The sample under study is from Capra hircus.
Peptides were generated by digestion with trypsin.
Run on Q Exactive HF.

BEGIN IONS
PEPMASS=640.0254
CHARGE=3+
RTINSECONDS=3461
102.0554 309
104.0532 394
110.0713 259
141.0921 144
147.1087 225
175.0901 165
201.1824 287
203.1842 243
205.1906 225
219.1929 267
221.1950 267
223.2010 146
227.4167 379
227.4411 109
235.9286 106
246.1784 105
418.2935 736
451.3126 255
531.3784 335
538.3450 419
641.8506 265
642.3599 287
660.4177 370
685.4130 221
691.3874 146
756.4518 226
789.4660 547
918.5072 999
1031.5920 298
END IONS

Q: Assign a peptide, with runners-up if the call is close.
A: {"[iTRAQ8plex]-LLEEEIMAFSK[iTRAQ8plex]": "90%"}

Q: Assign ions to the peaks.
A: 918.51 is b5, 418.29 is b1, 789.47 is b4, 538.35 is y2, 104.05 is immonium M, 660.42 is b3, 531.38 is b2, 102.06 is immonium E, 1031.59 is b6, 451.31 is y1, 756.45 is y4, 685.41 is y3

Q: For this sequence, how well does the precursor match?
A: Computed m/z 640.0320, giving -10.4 ppm error.

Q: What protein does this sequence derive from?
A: Septin (SEPTIN10, A0A452G3P4), residues 417 to 427.

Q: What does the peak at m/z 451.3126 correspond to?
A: The peak at m/z 451.3126 is the ion y1, which here means the last residue (K), charge 1+.